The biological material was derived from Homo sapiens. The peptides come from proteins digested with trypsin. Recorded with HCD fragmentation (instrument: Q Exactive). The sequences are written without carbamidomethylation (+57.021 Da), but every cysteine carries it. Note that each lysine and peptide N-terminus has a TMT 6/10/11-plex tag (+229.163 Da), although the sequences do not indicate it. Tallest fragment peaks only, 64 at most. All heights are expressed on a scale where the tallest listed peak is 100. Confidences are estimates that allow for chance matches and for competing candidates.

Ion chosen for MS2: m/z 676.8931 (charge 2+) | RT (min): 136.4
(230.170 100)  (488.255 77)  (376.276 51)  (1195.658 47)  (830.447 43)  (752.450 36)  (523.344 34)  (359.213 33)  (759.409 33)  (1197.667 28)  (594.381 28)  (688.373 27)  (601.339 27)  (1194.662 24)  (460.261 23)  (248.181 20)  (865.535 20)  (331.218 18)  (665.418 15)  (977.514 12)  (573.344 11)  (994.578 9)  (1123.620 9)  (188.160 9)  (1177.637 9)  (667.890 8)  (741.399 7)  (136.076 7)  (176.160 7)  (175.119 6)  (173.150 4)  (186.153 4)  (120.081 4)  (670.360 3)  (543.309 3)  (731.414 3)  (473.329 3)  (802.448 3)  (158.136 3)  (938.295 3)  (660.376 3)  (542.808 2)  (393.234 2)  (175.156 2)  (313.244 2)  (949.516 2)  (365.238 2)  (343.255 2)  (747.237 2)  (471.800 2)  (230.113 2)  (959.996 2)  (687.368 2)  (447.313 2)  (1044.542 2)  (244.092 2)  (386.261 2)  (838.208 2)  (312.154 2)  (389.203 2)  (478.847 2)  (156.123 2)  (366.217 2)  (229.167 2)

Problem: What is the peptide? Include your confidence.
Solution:
1. Q[Deamidated]EISAAFK (99%)

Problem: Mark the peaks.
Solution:
| m/z | ion |
|---|---|
| 120.081 | immonium F |
| 230.113 | int. SAA |
| 230.170 | intact tag |
| 331.218 | a1 |
| 359.213 | b1 |
| 376.276 | y1 |
| 460.261 | a2 |
| 488.255 | b2 |
| 523.344 | y2 |
| 573.344 | a3 |
| 594.381 | y3 |
| 601.339 | b3 |
| 660.376 | a4 |
| 665.418 | y4 |
| 667.890 | prec-H2O^2 |
| 670.360 | b4-H2O |
| 688.373 | b4 |
| 731.414 | a5 |
| 741.399 | b5-H2O |
| 752.450 | y5 |
| 759.409 | b5 |
| 802.448 | a6 |
| 830.447 | b6 |
| 865.535 | y6 |
| 949.516 | a7 |
| 977.514 | b7 |
| 994.578 | y7 |

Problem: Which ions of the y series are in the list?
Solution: y1, y2, y3, y4, y5, y6 and y7.

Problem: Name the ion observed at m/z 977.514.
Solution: Assignment for m/z 977.514: b7, i.e. the first 7 residues (QEISAAF), charge 1+.

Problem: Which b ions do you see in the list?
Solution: b1, b2, b3, b4, b5, b6 and b7.

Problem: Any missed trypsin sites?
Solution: None.